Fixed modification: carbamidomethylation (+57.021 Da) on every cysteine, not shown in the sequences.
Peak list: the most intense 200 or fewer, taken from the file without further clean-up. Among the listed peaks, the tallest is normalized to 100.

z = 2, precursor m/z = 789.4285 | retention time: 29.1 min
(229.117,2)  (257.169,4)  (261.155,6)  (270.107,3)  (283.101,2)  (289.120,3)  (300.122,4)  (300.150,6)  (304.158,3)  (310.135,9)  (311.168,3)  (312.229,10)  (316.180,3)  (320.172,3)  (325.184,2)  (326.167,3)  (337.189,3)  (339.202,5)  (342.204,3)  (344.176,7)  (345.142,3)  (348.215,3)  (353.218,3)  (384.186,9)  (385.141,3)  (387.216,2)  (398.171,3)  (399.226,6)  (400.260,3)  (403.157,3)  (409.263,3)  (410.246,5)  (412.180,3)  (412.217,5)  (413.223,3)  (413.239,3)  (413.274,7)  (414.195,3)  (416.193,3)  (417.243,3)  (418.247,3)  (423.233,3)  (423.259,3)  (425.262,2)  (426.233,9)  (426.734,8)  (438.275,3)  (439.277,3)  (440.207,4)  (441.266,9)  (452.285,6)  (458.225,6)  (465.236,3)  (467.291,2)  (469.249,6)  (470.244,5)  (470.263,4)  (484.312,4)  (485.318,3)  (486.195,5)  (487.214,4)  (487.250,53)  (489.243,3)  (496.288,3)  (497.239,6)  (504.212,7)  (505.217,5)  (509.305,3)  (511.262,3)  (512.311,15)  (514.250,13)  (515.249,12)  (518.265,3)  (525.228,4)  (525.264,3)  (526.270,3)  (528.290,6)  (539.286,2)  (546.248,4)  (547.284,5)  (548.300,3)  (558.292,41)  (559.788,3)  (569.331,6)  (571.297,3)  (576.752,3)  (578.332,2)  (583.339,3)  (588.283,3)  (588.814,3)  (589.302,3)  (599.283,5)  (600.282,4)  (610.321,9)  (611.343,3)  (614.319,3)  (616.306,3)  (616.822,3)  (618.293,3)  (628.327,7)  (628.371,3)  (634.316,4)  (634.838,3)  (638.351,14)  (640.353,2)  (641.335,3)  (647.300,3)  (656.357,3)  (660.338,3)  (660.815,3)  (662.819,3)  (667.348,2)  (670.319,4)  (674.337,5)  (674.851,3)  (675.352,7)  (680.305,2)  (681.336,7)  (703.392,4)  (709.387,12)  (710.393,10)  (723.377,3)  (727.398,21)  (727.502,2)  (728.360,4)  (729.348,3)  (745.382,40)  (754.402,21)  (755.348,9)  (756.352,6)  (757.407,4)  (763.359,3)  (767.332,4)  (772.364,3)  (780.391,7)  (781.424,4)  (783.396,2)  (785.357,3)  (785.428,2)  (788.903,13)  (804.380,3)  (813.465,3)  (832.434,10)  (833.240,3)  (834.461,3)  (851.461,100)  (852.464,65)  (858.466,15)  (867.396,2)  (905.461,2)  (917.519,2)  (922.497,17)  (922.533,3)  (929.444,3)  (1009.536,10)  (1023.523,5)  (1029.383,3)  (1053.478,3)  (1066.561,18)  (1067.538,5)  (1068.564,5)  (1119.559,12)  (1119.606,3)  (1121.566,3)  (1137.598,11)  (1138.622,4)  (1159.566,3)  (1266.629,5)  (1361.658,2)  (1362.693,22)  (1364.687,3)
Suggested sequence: VIVEAGSAPPVAPEGGK
Conf.: 99%
Other possibilities: none in contention
Formula: C70H116N18O23
Calculated mass: 1576.8461 Da
Intensity explained: 46%
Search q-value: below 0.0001
Organism: Caulobacter vibrioides
Stretches of unproven order: V1-V3, P10-V11, P13-E14, G15-K17
Assignments: y3 +GGK 261.16 | y5 +PE 487.25 | y6 +A 558.29 | y8 +PV 754.40 | y9 +P 851.46 | y9^2+ 426.23 | y10 +A 922.50 | y11 +S 1009.54 | y12 +G 1066.56 | y13 +A 1137.60 | y14 +E 1266.63 | b3 +VIV 312.23 | b4 +E 441.27 | b5 +A 512.31 | b6 +G 569.33 | b7 +S 656.36 | b8 +A 727.40 | y5-H2O 469.25 | y10-NH3 905.46 | y12-NH3^2+ 525.26 | y13-H2O 1119.56 | y15-H2O^2+ 674.34 | y15-NH3^2+ 674.85 | b4-H2O 423.26 | b7-H2O 638.35 | b8-H2O 709.39 | a4 413.27 | a5 484.31 | internal-VE 229.12 | internal-IVE 342.20 | internal-EAGS 345.14 | internal-IVEA 413.24 | y9^2+ isotope 426.73 | b8-H2O isotope 710.39 | y9 isotope 852.46
Probable second peptide in the scan: TLEGGPYIAQEAQAK, 2+, precursor 788.40. Ions: y4 417.24 | b5 458.23 | y7 745.38 | y8 858.47 | b11 1159.57

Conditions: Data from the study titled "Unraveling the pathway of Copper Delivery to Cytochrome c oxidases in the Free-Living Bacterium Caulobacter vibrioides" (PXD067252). The specimen is from Caulobacter vibrioides NA1000. The study examines how Caulobacter vibrioides delivers copper to its aa3-type and cbb3-type cytochrome c oxidases, including the roles of the FixI ATPase, the PccA chaperone, CtaG and the outer membrane receptor TccA. Label-free proteomics compared whole-cell proteomes of wild type and Cu-trafficking or oxidase mutants, and of cells grown aerobically or microaerobically in PYE medium. Experimental condition: strain: NA1000; material: whole cells. Protease used: trypsin. Measured on timsTOF Pro.